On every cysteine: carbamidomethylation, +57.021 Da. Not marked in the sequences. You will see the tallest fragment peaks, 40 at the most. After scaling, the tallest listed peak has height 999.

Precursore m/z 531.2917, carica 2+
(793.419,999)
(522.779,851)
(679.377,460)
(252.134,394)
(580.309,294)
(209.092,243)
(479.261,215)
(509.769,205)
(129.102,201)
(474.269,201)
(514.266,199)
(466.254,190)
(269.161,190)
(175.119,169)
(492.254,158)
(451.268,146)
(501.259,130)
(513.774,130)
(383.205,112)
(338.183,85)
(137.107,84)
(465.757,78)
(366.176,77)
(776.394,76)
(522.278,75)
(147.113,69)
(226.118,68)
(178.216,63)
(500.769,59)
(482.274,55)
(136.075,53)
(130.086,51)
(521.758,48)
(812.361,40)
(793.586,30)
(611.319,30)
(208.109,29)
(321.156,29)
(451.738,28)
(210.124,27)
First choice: (+26)-NKNVEIYR 80%; or another sequence or form 20%
Matched peaks: 136.075: imm(Y), 175.119: y(1), 252.134: b(2)-NH3, 269.161: b(2), 321.156: y(2)-NH3, 338.183: y(2), 366.176: b(3)-NH3, 383.205: b(3), 451.268: y(3), 482.274: b(4), 522.779: precursor-NH3^2, 580.309: y(4), 611.319: b(5), 679.377: y(5), 776.394: y(6)-NH3, 793.419: y(6)

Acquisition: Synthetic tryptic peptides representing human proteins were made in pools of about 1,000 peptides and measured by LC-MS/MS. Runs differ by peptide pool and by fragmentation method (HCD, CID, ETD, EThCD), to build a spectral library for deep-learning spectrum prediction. Sample conditions: run type: standard; material: synthetic tryptic peptide pool. Spectra from Orbitrap Fusion ETD, fragmentation method HCD. The peptides are synthetic standards.